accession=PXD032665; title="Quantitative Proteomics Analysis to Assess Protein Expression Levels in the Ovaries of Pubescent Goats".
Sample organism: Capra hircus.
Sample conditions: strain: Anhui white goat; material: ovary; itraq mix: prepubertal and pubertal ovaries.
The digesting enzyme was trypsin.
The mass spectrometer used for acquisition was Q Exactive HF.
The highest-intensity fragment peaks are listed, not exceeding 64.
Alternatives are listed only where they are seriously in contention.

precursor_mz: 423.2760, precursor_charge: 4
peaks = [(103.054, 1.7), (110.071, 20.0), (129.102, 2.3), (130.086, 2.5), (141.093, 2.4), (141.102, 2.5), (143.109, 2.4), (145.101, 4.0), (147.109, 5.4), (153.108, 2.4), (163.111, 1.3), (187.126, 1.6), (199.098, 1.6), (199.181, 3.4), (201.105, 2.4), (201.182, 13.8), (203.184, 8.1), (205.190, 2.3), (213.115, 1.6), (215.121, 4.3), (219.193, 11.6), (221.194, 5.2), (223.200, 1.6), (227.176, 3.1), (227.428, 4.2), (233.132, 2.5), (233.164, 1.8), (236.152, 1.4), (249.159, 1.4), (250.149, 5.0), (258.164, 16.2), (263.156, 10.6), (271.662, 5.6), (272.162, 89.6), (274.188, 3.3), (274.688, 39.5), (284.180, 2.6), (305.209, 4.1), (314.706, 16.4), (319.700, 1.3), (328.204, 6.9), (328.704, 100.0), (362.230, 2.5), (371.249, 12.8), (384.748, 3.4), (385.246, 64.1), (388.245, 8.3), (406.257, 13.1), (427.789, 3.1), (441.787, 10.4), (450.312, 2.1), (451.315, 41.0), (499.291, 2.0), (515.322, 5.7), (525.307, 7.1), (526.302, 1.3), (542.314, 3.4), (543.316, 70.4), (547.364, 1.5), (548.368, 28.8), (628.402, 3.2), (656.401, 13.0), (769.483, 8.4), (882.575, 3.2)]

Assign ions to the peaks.
b3++ 328.704 | b2++ 272.162 | b2 543.316 | b4++ 385.246 | y1 451.315 | y2++ 274.688 | y2 548.368 | immonium H 110.071 | b1 406.257 | b3 656.401 | b2-H2O++ 263.156 | b5++ 441.787 | b4 769.483 | b2-H2O 525.307 | b6++ 515.322 | whole tag 305.209 | int(IL-CO) 199.181 | b5 882.575 | a3 628.402 | int(IL) 227.176 | b3-H2O++ 319.700

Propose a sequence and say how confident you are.
(itraq8)-THILLFLPK(itraq8)
Match probability: 0.99

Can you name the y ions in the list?
y1 and y2.

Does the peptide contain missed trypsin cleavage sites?
Zero.